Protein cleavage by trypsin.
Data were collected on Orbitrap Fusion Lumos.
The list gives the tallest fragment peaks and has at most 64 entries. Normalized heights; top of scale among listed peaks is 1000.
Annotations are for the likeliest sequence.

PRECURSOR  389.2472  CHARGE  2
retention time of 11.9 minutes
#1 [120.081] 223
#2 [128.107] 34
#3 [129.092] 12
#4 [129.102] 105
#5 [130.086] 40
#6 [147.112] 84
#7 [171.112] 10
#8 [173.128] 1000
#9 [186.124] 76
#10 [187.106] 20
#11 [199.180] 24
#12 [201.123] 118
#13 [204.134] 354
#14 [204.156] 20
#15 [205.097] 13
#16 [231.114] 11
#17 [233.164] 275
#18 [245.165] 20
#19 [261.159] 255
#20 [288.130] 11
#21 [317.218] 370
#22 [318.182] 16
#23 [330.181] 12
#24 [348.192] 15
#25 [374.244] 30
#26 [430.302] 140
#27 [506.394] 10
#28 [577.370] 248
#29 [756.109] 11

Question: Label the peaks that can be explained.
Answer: y1 +K at 147.112 | y2 +G at 204.134 | y3 +L at 317.218 | y4 +L at 430.302 | y5 +F at 577.370 | b2 +SL at 201.123 | b3 +F at 348.192 | y1-H2O at 129.102 | y1-NH3 at 130.086 | y2-H2O at 186.124 | y2-NH3 at 187.106 | b3-H2O at 330.181 | a2 at 173.128 | LG internal at 171.112 | LF-CO internal at 233.164 | LF internal at 261.159 | LFL internal at 374.244 | imm F at 120.081

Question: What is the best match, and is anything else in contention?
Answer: SLFLLGK (confidence 0.98)

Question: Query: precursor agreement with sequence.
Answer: The error is +0.3 ppm, given a calculated m/z of 389.2471.